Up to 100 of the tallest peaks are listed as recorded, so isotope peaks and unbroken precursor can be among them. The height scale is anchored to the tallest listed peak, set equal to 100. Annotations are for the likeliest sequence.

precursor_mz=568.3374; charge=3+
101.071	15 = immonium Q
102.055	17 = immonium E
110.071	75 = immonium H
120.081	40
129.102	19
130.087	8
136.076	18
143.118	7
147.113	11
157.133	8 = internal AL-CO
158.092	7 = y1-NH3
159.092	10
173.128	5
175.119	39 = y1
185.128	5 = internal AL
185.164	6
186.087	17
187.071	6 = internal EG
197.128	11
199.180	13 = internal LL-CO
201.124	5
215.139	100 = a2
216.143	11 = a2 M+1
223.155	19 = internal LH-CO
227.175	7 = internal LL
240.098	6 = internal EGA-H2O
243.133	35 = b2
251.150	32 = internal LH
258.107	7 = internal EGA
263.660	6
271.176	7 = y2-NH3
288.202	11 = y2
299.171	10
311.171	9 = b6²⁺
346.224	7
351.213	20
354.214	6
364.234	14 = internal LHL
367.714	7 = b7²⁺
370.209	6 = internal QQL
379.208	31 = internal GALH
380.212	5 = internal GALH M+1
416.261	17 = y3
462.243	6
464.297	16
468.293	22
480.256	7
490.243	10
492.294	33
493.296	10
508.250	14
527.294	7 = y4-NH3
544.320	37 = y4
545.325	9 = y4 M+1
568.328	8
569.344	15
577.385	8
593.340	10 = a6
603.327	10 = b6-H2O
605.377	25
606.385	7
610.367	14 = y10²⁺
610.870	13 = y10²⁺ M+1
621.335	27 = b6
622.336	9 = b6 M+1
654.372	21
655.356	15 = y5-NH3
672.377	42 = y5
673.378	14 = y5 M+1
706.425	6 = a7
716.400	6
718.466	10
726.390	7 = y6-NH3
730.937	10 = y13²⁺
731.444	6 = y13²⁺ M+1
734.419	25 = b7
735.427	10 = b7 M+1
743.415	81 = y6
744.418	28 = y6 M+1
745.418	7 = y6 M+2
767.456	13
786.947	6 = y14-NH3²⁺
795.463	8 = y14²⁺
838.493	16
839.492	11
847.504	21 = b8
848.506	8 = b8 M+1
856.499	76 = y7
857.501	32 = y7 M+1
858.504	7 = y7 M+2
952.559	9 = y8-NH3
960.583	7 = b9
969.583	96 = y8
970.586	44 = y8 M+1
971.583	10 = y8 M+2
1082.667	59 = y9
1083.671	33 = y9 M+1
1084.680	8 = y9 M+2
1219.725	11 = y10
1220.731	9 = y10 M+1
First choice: LEGALHLLLAQQQLR
Chance of being right: 0.99
Elemental formula: C76H131N23O21 | Monoisotopic mass: 1701.9890 Da | Bonds covered: 12 of 14 | From protein: RBBP8 N-terminal-like protein (RBBP8NL, Q8NC74) | Organism: Homo sapiens | Residues whose order the peaks leave open: G3-L5

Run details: Species sampled: Homo sapiens. Conditions of this sample: strain: VCaP; material: prostate cancer cell line. Digestion protease: trypsin. Peptides were fragmented with HCD and the spectra were recorded on Q Exactive Plus.